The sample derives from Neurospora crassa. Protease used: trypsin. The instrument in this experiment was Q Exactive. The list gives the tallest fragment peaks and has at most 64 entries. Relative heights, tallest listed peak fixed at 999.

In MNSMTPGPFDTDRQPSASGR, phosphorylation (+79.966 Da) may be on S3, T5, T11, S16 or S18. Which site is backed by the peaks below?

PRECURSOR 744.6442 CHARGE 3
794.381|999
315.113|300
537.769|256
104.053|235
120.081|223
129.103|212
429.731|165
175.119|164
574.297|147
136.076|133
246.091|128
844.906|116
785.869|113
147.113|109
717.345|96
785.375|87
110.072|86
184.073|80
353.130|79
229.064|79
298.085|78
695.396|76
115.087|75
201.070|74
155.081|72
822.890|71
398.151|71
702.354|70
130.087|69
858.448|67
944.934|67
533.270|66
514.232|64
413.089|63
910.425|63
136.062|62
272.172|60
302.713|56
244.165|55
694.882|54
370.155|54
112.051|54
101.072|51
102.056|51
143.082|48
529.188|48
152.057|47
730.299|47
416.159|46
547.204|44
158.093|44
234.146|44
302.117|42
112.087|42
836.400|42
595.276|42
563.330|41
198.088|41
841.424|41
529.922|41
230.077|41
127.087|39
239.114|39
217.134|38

S3, not T5, is consistent with b3 at 413.089, y16^2+ at 844.906 and y17^2+ at 910.425. y10^2+ at 537.769, y15^2+ at 794.381 and y16^2+ at 844.906 can be explained by S3 but not by T11. S3 accounts for y8^2+ at 429.731, y10^2+ at 537.769 and y15^2+ at 794.381, which S16 cannot do. The site is S3, that is, MNS[Phospho]MTPGPFDTDRQPSASGR.

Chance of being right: 99%
Peaks accounted for: 794.381 (y15^2+), 315.113 (b3-98), 537.769 (y10^2+), 104.053 (M immonium), 120.081 (F immonium), 429.731 (y8^2+), 175.119 (y1), 574.297 (y6), 246.091 (b2), 844.906 (y16^2+), 785.869 (y15-17^2+), 717.345 (y13^2+), 785.375 (y15-18^2+), 229.064 (b2-17), 155.081 (int(PG)), 702.354 (y7), 858.448 (y8), 944.934 (y18-98^2+), 514.232 (int(PGPFD)), 413.089 (b3), 910.425 (y17^2+), 101.072 (Q immonium), 547.204 (b5-98), 158.093 (y1-17), 112.087 (R-17 immonium), 841.424 (y8-17), 127.087 (int(PG-28))